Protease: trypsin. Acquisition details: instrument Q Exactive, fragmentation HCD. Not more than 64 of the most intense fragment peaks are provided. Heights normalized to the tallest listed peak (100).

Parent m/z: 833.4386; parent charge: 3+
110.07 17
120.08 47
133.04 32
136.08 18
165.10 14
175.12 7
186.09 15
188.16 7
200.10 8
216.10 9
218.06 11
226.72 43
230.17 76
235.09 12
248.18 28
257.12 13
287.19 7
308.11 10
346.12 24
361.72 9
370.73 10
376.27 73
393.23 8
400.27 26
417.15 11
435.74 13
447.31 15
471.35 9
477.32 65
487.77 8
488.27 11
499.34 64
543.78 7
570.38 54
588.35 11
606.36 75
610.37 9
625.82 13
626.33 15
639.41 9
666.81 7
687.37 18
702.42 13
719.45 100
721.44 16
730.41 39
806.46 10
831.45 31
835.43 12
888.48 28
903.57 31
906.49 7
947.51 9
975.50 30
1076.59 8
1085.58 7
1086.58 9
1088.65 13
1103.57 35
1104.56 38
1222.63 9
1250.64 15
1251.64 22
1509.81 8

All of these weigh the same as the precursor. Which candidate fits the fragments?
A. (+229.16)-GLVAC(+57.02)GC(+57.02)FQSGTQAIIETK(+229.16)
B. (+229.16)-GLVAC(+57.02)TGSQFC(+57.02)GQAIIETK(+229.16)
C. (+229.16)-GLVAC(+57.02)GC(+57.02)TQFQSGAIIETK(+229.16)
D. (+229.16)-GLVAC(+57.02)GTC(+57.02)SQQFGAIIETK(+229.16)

Answer: B

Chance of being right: 0.99
Ion assignments:
- imm(F), 120.08
- imm(C(cam)), 133.04
- int GQ, 186.09
- int QA, 200.10
- int SQ, 216.10
- int C(+57.02)G, 218.06
- tag ion, 230.17
- int GQA, 257.12
- b1, 287.19
- int FC(+57.02), 308.11
- int C(+57.02)GQ, 346.12
- y1, 376.27
- b2, 400.27
- int C(+57.02)GQA, 417.15
- a3, 471.35
- y2, 477.32
- b3, 499.34
- b4, 570.38
- y3-H2O, 588.35
- y3, 606.36
- y4-NH3, 702.42
- y4, 719.45
- b5, 730.41
- b6, 831.45
- b7, 888.48
- y6, 903.57
- a8, 947.51
- b8, 975.50
- y8, 1088.65
- b9, 1103.57
- b9 isotope, 1104.56
- a10, 1222.63
- b10, 1250.64
- b10 isotope, 1251.64